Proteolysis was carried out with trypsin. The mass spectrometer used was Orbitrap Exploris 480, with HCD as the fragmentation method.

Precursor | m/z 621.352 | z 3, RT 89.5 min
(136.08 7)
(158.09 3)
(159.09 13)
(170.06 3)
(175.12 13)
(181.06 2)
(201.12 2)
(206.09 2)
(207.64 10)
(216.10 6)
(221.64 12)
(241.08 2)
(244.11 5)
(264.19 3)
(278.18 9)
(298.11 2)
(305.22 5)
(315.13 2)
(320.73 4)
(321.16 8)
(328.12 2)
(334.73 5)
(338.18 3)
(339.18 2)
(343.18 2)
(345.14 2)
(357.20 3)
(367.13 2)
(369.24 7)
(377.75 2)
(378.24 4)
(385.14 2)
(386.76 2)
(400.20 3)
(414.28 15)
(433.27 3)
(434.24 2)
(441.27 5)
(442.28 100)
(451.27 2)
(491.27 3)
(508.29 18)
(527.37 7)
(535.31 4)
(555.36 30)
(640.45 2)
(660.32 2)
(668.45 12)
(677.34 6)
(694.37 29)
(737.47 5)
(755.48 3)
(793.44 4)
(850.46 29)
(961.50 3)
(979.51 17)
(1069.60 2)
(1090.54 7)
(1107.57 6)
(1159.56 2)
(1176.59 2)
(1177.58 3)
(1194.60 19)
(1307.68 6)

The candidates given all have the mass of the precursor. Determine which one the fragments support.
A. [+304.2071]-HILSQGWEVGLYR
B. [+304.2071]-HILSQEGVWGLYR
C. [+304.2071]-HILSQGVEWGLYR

[+304.2071]-HILSQEGVWGLYR, labeled B. Matches (b and y ions) = 16 for A, 21 for B and 17 for C.

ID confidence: very high
Fragment matches:
- 442.28: b1
- 555.36: b2
- 850.46: y7
- 694.37: y5
- 1194.60: y10
- 508.29: y4
- 979.51: y8
- 414.28: a1
- 159.09: imm(W)
- 175.12: y1
- 221.64: b1²⁺
- 668.45: b3
- 278.18: b2²⁺
- 321.16: y2-NH3
- 136.08: imm(Y)
- 1090.54: y9-NH3
- 369.24: b4-H2O²⁺
- 527.37: a2
- 216.10: internal-SQ
- 1107.57: y9
- 677.34: y5-NH3
- 1307.68: y11
- 305.22: whole tag
- 244.11: internal-WG
- 334.73: b3²⁺
- 737.47: b4-H2O
- 535.31: b7²⁺
- 793.44: y6
- 378.24: b4²⁺
- 755.48: b4
- 961.50: y8-H2O
- 338.18: y2
- 491.27: y4-NH3
- 400.20: internal-GVWG
- 357.20: internal-WGL
- 1177.58: y10-NH3
- 158.09: y1-NH3
- 433.27: b5-H2O²⁺
- 451.27: y3
- 434.24: y3-NH3
- 201.12: internal-LS
- 345.14: internal-SQE
- 339.18: y5-NH3²⁺
- 1176.59: y10-H2O
- 1069.60: b7
- 343.18: internal-GVW
- 315.13: internal-QEG
- 640.45: a3